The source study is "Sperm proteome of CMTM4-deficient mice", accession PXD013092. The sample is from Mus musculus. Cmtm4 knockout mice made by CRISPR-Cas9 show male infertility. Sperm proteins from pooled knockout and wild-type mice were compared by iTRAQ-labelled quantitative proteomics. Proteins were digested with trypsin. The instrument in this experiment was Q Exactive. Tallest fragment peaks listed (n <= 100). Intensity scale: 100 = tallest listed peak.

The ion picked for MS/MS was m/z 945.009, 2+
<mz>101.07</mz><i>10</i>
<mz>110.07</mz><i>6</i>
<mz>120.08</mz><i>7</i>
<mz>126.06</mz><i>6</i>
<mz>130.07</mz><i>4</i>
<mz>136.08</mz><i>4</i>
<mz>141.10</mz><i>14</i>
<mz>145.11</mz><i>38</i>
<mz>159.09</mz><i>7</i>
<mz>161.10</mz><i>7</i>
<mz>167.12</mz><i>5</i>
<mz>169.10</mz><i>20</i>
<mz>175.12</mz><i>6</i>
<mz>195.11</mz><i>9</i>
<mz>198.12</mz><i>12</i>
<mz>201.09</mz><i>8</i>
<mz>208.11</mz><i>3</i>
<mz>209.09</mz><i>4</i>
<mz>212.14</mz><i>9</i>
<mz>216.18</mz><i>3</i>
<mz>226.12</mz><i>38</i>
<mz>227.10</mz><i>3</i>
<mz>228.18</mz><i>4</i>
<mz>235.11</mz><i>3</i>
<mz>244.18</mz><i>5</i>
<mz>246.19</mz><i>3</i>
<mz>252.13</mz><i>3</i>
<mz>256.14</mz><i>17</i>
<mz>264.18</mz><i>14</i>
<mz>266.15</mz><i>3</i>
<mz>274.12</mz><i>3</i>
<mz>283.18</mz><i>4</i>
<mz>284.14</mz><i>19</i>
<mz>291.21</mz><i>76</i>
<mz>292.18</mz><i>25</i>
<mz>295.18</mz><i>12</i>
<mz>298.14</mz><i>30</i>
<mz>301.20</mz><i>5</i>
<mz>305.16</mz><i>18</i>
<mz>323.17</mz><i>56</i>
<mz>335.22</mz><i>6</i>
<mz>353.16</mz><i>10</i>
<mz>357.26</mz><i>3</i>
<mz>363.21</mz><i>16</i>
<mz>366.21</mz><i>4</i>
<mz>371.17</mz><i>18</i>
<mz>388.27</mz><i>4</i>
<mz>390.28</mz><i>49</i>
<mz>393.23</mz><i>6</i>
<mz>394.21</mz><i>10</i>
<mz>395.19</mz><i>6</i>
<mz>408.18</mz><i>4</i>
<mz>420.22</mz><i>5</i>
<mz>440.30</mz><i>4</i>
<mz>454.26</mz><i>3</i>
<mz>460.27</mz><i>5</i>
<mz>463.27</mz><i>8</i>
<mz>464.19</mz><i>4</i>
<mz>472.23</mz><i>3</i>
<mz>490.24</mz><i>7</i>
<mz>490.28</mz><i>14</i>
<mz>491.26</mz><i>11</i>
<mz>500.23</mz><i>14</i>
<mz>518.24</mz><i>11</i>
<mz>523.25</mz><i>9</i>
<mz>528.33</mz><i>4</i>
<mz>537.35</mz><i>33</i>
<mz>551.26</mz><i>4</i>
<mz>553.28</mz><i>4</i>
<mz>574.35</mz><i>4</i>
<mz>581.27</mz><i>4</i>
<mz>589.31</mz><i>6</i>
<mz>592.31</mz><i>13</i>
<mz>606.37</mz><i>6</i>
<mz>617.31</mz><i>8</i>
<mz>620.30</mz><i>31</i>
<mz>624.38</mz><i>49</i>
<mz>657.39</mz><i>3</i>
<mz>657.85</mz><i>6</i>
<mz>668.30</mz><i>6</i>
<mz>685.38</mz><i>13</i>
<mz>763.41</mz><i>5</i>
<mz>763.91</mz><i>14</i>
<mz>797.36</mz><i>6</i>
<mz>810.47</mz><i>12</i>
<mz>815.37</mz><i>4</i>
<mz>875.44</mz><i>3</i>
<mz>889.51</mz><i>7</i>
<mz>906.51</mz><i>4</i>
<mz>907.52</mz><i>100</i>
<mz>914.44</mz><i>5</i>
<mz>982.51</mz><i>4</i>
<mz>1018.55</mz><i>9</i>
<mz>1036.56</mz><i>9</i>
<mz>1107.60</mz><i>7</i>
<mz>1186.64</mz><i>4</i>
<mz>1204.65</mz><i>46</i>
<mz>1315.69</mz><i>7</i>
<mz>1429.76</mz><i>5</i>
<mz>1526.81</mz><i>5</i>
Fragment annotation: y1 (291.21) | y2 (390.28) | y3 (537.35) | y4 (624.38) | y5 (810.47) | y6 (907.52) | y7 (1036.56) | y8 (1107.60) | y9 (1204.65) | y11 (1429.76) | y12 (1526.81) | y12^2 (763.91) | b1 (292.18) | b2 (363.21) | b3 (460.27) | b5 (685.38) | b8 (982.51) | y4-18 (606.37) | y6-18 (889.51) | y7-18 (1018.55) | y9-18 (1186.64) | y10-17 (1315.69) | y10-18^2 (657.85) | a1 (264.18) | a2 (335.22) | a5 (657.39) | int AP-28 (141.10) | int PP-28 (167.12) | int AP (169.10) | int PP (195.11) | int PQ-28 (198.12) | int AE (201.09) | int EP-18 (209.09) | int PQ (226.12) | int EP (227.10) | int SF (235.11) | int PW-28 (256.14) | int APP (266.15) | int WS (274.12) | int PW (284.14) | int PAE (298.14) | int PPQ (323.17) | int PWS-18 (353.16) | int PWS (371.17) | int APPQ (394.21) | int PAEP (395.19) | int PPQP (420.22) | int PPQPA (491.26) | int PWSF (518.24) | int PQPAE (523.25) | int PAEPW (581.27) | int PWSFV (617.31) | int PPQPAE (620.30) | int PAEPWS (668.30) | immonium Q (101.07) | immonium F (120.08) | immonium W (159.09) | tag ion (145.11)
Shortlist: {"(+144.10)-FAPPQPAEPWSFVK(+144.10)": "confident, 99%"}
Mods: an iTRAQ 4-plex tag on the N-terminus and an iTRAQ 4-plex tag on K14
Monoisotopic mass: 1888.0127 Da
Matched intensity: 80%
Backbone bonds with an ion: 12 of 13
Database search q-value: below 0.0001
Precursor neutral mass: 1888.003 Da
Order not shown by the fragments: P4-Q5